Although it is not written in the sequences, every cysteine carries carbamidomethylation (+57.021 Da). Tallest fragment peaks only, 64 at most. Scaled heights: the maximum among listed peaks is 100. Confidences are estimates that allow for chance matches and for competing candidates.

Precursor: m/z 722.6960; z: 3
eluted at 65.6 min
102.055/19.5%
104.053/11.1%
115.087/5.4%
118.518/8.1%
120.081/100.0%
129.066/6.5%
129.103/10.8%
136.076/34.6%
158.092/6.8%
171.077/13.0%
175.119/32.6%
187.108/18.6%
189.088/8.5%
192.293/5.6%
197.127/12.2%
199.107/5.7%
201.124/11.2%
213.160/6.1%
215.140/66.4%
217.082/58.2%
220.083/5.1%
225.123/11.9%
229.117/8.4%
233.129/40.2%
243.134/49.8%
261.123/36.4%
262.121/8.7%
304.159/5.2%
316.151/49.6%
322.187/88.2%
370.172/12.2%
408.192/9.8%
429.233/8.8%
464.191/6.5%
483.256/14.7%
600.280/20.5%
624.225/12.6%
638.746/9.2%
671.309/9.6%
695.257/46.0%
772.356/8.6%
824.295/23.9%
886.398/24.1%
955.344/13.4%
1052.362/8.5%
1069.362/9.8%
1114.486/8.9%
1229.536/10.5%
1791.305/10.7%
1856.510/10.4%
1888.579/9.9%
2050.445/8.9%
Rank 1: ELIPTGNLVDVENTAYDFR [good, 90%]
Mods: none | Chemical formula: C96H148N24O33 | Calculated mass: 2165.0641 Da | Mass error: +1.0 ppm | Backbone bonds with an ion: 8 of 18 | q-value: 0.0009 | Protein match: Aldose 1-epimerase (galM, S6A0Y7) | Location: 237-255 | Measured neutral mass: 2165.066 Da | Residues the ladder does not order: E1-L2, I3-V9, D10-E12, Y16-D17
Matched peaks:
102.06  a1
120.08  imm. F
136.08  imm. Y
158.09  y1-17
175.12  y1
199.11  int. PT
201.12  int. VE-28
213.16  int. LV
215.14  a2
225.12  b2-18
229.12  int. VE
243.13  b2
322.19  y2
370.17  int. PTGN
483.26  int. PTGNL
600.28  y4
671.31  y5
772.36  y6
886.40  y7
1229.54  y10

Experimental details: The sample was digested using trypsin. Note that the instrument was Q Exactive.